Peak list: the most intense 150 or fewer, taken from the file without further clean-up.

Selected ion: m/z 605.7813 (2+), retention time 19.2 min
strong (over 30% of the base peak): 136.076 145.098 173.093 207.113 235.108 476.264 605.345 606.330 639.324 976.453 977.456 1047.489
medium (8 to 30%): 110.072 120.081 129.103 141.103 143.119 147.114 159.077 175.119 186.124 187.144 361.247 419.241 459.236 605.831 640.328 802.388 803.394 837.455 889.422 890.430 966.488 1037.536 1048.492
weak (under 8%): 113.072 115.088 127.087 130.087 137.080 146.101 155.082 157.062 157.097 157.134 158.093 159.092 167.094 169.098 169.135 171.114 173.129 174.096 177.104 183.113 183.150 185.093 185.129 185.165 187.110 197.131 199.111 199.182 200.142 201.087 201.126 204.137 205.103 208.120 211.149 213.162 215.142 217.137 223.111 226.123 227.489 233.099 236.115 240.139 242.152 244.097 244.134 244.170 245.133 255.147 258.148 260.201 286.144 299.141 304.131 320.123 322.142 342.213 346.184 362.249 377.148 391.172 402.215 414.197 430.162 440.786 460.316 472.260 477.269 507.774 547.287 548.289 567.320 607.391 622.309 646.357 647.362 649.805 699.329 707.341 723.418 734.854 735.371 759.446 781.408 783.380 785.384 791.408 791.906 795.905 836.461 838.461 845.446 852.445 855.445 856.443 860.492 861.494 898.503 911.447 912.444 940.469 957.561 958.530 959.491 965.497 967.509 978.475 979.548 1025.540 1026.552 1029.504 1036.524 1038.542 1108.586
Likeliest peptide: YASSYYGPFR - very strong
Chemical formula: C58H75N13O16; Precursor mass error: +2.1 ppm; Backbone bonds with an ion: 8 of 9; Observed mass: 1209.548 Da; Residues whose order the peaks leave open: P8-F9
Ions assigned: y1 at 175.119, y3 at 419.241, y4 at 476.264, y5 at 639.324, y6 at 802.388, y7 at 889.422, y8 at 976.453, y9 at 1047.489, b2 at 235.108, b3 at 322.142, y1-NH3 at 158.093, y3-NH3 at 402.215, y4-NH3 at 459.236, b3-H2O at 304.131, a2 at 207.113, internal-GP-CO at 127.087, internal-GP at 155.082, internal-AS at 159.077, immonium F at 120.081, immonium Y at 136.076, immonium Y iso1 at 137.080, y4 iso1 at 477.269, y5 iso1 at 640.328, y6 iso1 at 803.394, y7 iso1 at 890.430, y8 iso1 at 977.456, y9 iso1 at 1048.492

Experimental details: The proteins had been digested by trypsin. Setup: Q Exactive HF, HCD.